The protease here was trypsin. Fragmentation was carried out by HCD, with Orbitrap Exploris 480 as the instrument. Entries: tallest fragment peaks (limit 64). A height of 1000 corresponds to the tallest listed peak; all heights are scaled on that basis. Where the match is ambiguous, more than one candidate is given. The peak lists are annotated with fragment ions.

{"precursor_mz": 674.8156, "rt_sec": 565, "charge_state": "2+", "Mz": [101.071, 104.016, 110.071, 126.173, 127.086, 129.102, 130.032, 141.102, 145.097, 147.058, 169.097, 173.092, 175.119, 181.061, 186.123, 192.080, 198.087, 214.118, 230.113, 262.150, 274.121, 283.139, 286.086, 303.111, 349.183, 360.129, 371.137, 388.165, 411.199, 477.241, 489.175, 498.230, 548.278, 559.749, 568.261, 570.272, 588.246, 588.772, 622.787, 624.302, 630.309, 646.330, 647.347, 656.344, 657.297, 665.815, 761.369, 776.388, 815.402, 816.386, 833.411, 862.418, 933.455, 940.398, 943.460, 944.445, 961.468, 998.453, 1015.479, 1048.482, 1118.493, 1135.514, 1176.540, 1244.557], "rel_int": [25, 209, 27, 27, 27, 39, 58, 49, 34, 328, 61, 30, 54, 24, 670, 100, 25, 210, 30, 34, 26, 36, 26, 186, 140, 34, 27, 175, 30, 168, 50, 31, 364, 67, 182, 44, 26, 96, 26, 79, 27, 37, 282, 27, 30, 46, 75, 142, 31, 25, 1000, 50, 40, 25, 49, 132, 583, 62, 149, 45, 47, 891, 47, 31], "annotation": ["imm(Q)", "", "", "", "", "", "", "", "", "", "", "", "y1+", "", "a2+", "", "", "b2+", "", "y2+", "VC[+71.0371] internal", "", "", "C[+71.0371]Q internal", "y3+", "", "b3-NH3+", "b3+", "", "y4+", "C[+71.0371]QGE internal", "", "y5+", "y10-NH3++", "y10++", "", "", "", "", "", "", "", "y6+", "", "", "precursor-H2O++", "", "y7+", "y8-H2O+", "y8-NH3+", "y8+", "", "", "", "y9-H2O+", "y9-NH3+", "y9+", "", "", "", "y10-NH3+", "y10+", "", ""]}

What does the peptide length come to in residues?
Its length is 12 residues.

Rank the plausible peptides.
* NVC[+71.0371]QGEVAQSSR, probability 90%

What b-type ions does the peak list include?
b2 and b3.

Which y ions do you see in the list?
y1, y2, y3, y4, y5, y6, y7, y8, y9 and y10.